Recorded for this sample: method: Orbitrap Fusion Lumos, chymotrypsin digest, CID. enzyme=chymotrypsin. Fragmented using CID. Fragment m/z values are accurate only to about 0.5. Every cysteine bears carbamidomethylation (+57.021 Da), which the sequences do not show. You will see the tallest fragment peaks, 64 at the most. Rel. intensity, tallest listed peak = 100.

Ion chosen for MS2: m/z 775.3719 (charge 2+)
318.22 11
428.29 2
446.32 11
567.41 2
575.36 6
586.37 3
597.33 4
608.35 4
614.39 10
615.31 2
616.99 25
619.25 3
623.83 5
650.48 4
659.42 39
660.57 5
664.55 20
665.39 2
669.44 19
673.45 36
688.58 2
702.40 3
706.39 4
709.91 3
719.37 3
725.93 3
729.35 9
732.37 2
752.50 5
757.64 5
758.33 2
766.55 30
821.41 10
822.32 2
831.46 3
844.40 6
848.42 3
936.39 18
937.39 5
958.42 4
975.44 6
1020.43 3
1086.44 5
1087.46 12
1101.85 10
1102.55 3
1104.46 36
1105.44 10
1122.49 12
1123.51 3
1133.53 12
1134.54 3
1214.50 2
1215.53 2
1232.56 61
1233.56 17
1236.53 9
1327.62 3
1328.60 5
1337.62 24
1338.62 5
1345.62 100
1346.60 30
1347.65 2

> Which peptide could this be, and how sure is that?
1) IVTNWDDMEKIW: 0.99

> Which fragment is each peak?
318.22	y2
446.32	y3
575.36	y4
586.37	a5
597.33	b5-NH3
614.39	b5
615.31	b5+i
616.99	b10^2
669.44	y10^2
673.45	b11^2
706.39	y5
729.35	b6
766.55	p-H2O^2
821.41	y6
822.32	y6+i
844.40	b7
936.39	y7
937.39	y7+i
958.42	b8-NH3
975.44	b8
1086.44	b9-H2O
1087.46	b9-NH3
1104.46	b9
1122.49	y8
1123.51	y8+i
1214.50	b10-H2O
1232.56	b10
1233.56	b10+i
1236.53	y9
1327.62	b11-H2O
1328.60	b11-NH3
1337.62	y10
1338.62	y10+i
1345.62	b11
1346.60	b11+i